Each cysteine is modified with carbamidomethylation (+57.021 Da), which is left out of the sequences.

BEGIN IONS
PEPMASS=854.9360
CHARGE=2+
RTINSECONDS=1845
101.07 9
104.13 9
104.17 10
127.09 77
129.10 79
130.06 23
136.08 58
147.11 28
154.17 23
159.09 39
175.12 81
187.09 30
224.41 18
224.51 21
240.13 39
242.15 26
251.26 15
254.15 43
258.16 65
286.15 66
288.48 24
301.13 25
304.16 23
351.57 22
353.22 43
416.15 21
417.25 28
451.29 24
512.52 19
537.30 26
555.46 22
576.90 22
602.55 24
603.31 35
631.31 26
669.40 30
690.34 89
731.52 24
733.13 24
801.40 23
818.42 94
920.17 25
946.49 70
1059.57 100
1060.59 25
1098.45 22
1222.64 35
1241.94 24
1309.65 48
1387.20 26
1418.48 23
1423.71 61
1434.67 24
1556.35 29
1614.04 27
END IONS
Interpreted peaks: 175.12 = y1 | 304.16 = y2 | 417.25 = y3 | 603.31 = y5 | 690.34 = y6 | 818.42 = y7 | 946.49 = y8 | 1059.57 = y9 | 1222.64 = y10 | 1309.65 = y11 | 1423.71 = y12 | 286.15 = b2 | 801.40 = y7-NH3 | 258.16 = a2 | 242.15 = int(LQ) | 301.13 = int(WN) | 101.07 = immonium Q | 136.08 = immonium Y | 159.09 = immonium W
Best match: VWNSYLQKSGEIER
How sure: 99%
Chemical formula: C76H117N21O24 | Matched intensity: 50% | Bond coverage: 11 of 13 | Precursor neutral mass: 1707.857 Da | Residues whose order the peaks leave open: V1-W2, G10-E11

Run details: Sample details: run type: standard. MS/MS fragmentation: HCD. The sample consists of synthetic peptides.